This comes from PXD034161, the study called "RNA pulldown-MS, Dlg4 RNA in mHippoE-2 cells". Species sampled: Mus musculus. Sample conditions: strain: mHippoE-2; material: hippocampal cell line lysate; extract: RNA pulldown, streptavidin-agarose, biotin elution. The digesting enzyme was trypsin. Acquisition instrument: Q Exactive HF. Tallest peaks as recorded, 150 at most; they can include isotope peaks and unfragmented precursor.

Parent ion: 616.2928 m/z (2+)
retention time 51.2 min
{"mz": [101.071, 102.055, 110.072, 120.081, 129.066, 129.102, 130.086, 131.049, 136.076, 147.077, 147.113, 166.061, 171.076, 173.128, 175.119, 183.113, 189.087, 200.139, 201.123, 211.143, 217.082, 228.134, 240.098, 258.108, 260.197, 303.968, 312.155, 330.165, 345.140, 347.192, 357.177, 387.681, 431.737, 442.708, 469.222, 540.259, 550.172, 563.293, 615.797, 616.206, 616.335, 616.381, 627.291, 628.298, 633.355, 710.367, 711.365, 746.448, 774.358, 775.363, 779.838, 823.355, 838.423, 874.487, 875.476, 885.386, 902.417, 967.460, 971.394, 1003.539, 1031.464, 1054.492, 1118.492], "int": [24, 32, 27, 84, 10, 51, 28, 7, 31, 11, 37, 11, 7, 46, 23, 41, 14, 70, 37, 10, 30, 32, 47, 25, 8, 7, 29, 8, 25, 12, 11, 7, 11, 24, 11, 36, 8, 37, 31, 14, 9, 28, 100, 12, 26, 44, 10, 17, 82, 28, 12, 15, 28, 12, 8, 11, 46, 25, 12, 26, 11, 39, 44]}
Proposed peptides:
1. ISEQFSAM[+15.9949]FR | near certain, 99%
Theoretical neutral mass: 1230.5703 Da
Error: +0.6 ppm
Explained intensity: 61%
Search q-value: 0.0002
Organism: Mus musculus
Neutral mass: 1230.571 Da
Order not shown by the fragments: M8-F9
Labelled peaks: 627.291 = y5 | 120.081 = Imm-F | 774.358 = y6 | 240.098 = internal EQ-H2O | 173.128 = a2 | 902.417 = y7 | 1118.492 = y9 | 183.113 = b2-H2O | 1054.492 = y9-CH4SO | 563.293 = y5-CH4SO | 201.123 = b2 | 540.259 = y4 | 102.055 = Imm-E | 217.082 = internal SE | 312.155 = b3-H2O | 775.363 = y6 isotope | 838.423 = y7-CH4SO | 967.460 = y8-CH4SO | 345.140 = internal SEQ | 258.108 = internal EQ | 442.708 = y7-H2O++ | 101.071 = Imm-Q | 175.119 = y1 | 189.087 = internal SE-CO | 628.298 = y5 isotope | 469.222 = y3 | 1031.464 = y8 | 885.386 = y7-NH3 | 330.165 = b3 | 387.681 = y6++